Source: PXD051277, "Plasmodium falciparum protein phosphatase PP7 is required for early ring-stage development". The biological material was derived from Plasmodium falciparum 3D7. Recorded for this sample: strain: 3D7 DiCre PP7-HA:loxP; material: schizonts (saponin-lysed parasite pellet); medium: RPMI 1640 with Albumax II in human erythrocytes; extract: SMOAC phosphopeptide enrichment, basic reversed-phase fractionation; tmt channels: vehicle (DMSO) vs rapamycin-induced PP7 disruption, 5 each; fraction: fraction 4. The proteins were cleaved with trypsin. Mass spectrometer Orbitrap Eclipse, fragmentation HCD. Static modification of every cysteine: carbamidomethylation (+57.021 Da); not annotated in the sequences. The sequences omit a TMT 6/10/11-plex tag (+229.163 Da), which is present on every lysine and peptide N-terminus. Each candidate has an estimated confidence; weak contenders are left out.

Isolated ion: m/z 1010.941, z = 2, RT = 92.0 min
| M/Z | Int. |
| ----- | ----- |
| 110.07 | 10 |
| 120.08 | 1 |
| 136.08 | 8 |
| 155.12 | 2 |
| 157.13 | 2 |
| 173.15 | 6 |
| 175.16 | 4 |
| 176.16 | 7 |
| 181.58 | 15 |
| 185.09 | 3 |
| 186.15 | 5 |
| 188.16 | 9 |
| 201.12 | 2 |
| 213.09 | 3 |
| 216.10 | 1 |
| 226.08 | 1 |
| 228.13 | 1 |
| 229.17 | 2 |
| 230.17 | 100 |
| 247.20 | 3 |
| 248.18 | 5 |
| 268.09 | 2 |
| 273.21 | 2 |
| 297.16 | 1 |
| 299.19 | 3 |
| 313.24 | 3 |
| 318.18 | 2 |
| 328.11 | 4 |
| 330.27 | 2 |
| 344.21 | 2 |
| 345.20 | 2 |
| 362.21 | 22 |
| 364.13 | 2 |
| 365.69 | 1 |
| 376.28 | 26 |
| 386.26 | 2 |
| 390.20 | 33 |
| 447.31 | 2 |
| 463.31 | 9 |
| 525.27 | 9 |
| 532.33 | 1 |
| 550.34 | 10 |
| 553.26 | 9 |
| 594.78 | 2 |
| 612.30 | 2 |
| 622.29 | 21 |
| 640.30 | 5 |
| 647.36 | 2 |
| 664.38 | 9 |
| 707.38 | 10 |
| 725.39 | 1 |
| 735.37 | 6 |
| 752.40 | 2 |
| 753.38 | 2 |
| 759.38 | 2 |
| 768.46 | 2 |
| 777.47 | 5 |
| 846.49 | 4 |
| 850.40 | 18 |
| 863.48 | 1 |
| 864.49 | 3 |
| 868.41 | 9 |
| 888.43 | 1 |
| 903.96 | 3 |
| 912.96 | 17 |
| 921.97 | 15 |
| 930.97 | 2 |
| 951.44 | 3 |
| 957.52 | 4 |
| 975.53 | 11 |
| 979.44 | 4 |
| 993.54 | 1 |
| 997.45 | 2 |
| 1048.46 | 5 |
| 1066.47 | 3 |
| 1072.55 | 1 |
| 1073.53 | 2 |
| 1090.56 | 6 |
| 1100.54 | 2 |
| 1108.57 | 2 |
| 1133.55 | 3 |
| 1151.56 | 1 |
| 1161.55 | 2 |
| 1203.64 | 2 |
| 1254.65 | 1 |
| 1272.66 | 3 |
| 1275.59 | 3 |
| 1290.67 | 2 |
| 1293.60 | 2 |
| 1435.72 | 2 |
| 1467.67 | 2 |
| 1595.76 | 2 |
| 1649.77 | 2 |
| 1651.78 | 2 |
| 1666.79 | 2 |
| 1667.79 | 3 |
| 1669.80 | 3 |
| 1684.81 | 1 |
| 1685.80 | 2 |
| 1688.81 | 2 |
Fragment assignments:
136.08: Y immonium
230.17: cleaved tag
362.21: a1
376.28: y1
390.20: b1
463.31: y2
525.27: a2
532.33: y3-18
550.34: y3
553.26: b2
622.29: b3-98
647.36: y4-17
664.38: y4
735.37: b4-98
777.47: y5
846.49: y6-98
850.40: b5-98
975.53: y7-98
979.44: b6-98
1090.56: y8-98
1203.64: y9-98
Interpretation: CYS[Phospho]IDES[Phospho]LNSSK (confident)
Molecular formula: C73[13C]8H133N17[15N]2O34P2S; Bond coverage: 7 of 11; Taxon: Plasmodium falciparum; Order taken from the database: S3-S7